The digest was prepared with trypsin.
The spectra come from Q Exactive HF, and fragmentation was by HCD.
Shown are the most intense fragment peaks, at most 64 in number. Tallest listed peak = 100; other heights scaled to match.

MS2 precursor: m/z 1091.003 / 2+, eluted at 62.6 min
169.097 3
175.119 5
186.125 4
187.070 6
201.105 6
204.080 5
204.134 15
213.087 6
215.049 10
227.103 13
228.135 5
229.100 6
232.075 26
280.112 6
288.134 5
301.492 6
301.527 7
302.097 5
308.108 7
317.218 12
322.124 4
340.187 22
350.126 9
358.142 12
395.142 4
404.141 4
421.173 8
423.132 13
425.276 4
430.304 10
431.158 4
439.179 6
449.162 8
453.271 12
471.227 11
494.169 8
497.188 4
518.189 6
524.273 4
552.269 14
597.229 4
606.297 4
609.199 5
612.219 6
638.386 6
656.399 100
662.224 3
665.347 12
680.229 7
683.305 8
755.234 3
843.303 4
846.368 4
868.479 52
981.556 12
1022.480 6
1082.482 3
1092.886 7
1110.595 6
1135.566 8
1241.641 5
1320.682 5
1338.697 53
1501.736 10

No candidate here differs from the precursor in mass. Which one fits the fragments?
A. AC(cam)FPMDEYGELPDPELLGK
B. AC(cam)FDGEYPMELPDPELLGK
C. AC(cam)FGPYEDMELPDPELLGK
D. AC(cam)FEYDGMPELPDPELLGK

Pick B, AC(cam)FDGEYPMELPDPELLGK.

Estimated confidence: 99%
Fragment assignments:
y2	204.13
y3	317.22
y4	430.30
y6	656.40
y8	868.48
y9	981.56
y10	1110.60
y11	1241.64
y12	1338.70
y13	1501.74
b2	232.08
b4	494.17
b6	680.23
b7	843.30
y2-H2O	186.13
y6-H2O	638.39
y12-H2O	1320.68
b6-H2O	662.22
a2	204.08
precursor-NH3(2+)	1082.48
int GE	187.07
int PM-CO	201.11
int PD	213.09
int PE	227.10
int PM	229.10
int C(cam)F-CO	280.11
int DGE	302.10
int C(cam)F	308.11
int ELP	340.19
int PME	358.14
int C(cam)FD	423.13
int PDPE	439.18
int PELL	453.27
int PMEL	471.23
int PDPEL	552.27
int PDPELL	665.35
int PMELPD	683.31